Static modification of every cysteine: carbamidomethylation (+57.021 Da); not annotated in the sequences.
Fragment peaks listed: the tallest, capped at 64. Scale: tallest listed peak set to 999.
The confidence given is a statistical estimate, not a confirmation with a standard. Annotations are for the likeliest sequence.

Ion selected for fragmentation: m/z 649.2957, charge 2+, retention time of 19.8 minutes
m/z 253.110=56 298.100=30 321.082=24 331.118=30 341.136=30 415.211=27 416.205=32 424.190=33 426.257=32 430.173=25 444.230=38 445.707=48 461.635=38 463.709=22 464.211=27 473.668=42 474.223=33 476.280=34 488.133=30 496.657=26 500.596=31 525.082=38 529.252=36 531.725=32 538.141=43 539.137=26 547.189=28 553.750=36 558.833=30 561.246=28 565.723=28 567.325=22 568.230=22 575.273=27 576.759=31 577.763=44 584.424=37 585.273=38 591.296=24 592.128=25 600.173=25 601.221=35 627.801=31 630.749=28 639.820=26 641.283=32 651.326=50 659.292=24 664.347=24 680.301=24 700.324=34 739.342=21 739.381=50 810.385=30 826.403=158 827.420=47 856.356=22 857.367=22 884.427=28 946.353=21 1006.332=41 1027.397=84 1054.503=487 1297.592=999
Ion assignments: y4 = 567.325, y6 +GD = 739.381, y7 +S = 826.403, y9 +PM = 1054.503, y10(2+) +D = 585.273, y5-H2O = 664.347, y10-NH3(2+) = 576.759, prec = 1297.592
Peptide: AGDPMSGDTYRK (75%); else anything else (25%)
Precursor neutral mass: 1296.577 Da

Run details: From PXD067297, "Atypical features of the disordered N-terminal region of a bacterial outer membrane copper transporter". Material from Caulobacter vibrioides NA1000 was analysed. The sample was digested using trypsin. The measurements were made on timsTOF Pro.